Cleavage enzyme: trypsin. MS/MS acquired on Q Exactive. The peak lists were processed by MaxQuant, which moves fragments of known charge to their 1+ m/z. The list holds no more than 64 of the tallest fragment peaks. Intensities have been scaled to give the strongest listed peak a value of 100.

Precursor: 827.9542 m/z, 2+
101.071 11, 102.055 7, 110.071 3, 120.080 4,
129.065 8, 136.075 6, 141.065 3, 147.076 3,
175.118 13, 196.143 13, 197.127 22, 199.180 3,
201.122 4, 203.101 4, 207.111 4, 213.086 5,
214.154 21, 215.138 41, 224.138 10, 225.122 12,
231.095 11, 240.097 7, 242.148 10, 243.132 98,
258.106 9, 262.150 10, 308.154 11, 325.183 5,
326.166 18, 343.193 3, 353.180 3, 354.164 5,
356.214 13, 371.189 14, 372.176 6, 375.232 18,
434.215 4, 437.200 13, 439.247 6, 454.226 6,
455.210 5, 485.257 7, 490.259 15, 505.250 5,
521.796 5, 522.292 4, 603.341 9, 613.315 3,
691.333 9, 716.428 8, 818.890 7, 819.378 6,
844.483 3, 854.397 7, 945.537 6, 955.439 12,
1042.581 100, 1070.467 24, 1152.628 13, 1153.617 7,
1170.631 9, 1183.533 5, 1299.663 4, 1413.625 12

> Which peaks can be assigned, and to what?
175.118 -> y1 +R; 262.150 -> y2 +S; 375.232 -> y3 +I; 490.259 -> y4 +D; 603.341 -> y5 +I; 716.428 -> y6 +L; 844.483 -> y7 +Q; 945.537 -> y8 +T; 1042.581 -> y9 +P; 521.796 -> y9^2; 1170.631 -> y10 +Q; 243.132 -> b2 +LE; 356.214 -> b3 +I; 485.257 -> b4 +E; 613.315 -> b5 +Q; 1152.628 -> y10-H2O; 1153.617 -> y10-NH3; 225.122 -> b2-H2O; 215.138 -> a2; 201.122 -> internal-IS; 214.154 -> internal-QL-CO; 240.097 -> internal-EQ-H2O; 242.148 -> internal-QL; 258.106 -> internal-EQ; 325.183 -> internal-TQL-H2O; 343.193 -> internal-TQL; 353.180 -> internal-IEQ-H2O; 354.164 -> internal-EIE-H2O; 371.189 -> internal-IEQ; 372.176 -> internal-EIE; 101.071 -> immonium Q; 102.055 -> immonium E

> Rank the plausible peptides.
LEIEQPTQLIDISR (confidence 0.99)

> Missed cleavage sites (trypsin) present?
No missed cleavages.